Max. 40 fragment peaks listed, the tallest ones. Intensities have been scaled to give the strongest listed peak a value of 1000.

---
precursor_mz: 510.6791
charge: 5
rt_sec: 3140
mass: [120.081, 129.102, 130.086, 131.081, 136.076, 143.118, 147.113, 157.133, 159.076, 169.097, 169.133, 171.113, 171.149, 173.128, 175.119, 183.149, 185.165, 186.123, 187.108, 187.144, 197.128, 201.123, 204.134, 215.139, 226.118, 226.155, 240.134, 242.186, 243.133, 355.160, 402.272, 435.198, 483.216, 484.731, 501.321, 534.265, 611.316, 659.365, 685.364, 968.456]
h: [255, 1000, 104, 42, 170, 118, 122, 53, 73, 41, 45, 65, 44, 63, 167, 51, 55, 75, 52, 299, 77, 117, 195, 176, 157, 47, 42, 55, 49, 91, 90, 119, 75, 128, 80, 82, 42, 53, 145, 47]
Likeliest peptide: IKPQEQLTLEPYERDHAVVVGK
Estimated confidence: possible, 60%
Close rivals: none
Assigned peaks:
ion	m/z
y1-H2O	129.102
y1-NH3	130.086
imm. Y	136.076
y1	147.113
y2-H2O	186.123
y2-NH3	187.108
y2	204.134
b2	242.186
y4	402.272
y12^2+	685.364

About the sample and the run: The proteins had been digested by trypsin. Instrument: Q Exactive; fragmentation: HCD.